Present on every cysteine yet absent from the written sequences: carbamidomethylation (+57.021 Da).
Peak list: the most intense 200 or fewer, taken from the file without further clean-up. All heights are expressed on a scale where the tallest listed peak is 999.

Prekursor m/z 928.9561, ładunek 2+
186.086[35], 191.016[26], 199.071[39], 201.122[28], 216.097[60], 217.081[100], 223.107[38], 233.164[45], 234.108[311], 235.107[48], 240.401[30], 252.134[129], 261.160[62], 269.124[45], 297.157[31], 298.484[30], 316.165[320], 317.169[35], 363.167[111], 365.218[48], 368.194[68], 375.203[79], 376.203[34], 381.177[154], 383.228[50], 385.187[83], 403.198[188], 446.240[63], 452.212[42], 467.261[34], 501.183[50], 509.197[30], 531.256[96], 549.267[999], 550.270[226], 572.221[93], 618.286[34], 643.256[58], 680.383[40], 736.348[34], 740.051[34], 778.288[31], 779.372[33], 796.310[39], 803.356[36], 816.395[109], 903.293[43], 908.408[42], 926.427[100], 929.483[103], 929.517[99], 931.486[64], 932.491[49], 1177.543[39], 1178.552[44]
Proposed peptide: FINATSYEPATIPAFSQ
Posterior probability: 99%
Other candidates: none found
Modifications: none | Explained intensity: 70% | Bonds covered: 8 of 16 | Organism: Chaetomium thermophilum | Specificity: one end was not made by the enzyme | Residues the ladder does not order: F1-I2, T5-E8, P9-I12, S16-Q17
Identified fragments:
234.108,y_2
381.177,y_3
452.212,y_4
549.267,y_5
931.486,y_9
261.160,b_2
375.203,b_3
446.240,b_4
926.427,b_8
216.097,y_2-H2O
217.081,y_2-NH3
363.167,y_3-H2O
531.256,y_5-H2O
779.372,b_7-H2O
908.408,b_8-H2O
1177.543,b_11-H2O
233.164,a_2
186.086,internal-NA
235.107,internal-FS
316.165,internal-PAF
383.228,internal-PATI
403.198,internal-PAFS
317.169,internal-PAF M+1
376.203,b_3 M+1
550.270,y_5 M+1
932.491,y_9 M+1
1178.552,b_11-H2O M+1

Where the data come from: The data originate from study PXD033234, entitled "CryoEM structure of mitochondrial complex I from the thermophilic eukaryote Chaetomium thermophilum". Sample: Thermochaetoides thermophila. Purified complex I reduced with TCEP, alkylated with IAA, digested on S-Trap, C18 desalted; nanoLC on 50 cm C18 column, 45 min gradient, Orbitrap Fusion Lumos data-dependent HCD. Conditions of this sample: material: purified mitochondrial complex I. The peptides result from digestion with trypsin. Fragmentation was carried out by HCD, with Orbitrap Fusion Lumos as the instrument.